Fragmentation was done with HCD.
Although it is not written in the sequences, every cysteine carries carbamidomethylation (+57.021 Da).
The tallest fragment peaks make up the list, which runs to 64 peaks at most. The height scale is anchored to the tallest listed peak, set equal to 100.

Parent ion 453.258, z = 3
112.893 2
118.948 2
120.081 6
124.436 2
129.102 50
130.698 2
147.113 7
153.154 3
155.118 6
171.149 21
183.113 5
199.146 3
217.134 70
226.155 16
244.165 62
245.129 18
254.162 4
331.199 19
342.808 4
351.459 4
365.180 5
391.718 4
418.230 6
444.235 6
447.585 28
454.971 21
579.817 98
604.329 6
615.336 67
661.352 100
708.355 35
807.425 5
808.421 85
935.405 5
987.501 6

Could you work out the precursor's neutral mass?
With 1.00728 as the proton mass, (m/z − 1.00728) × 3 = 1356.752 Da.

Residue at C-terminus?
Residue: lysine (K).

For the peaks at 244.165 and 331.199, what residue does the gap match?
That is a gap of 87.034, so it matches serine (S) (residue mass 87.032).

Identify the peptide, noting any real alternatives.
KAPRPFGSVSSPK (confident)

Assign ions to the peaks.
- 147.113: y1 +K
- 244.165: y2 +P
- 331.199: y3 +S
- 418.230: y4 +S
- 604.329: y6 +SV
- 661.352: y7 +G
- 808.421: y8 +F
- 579.817: y11^2 +PRP
- 615.336: y12^2 +A
- 129.102: y1-H2O
- 226.155: y2-H2O
- 444.235: y9-H2O^2
- 183.113: b2-NH3
- 447.585: parent-NH3^3
- 217.134: PF-CO internal
- 245.129: PF internal
- 254.162: PR internal
- 120.081: imm F

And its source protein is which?
PDZ and LIM domain protein 5 (PDLIM5, Q96HC4), residues 127 to 139.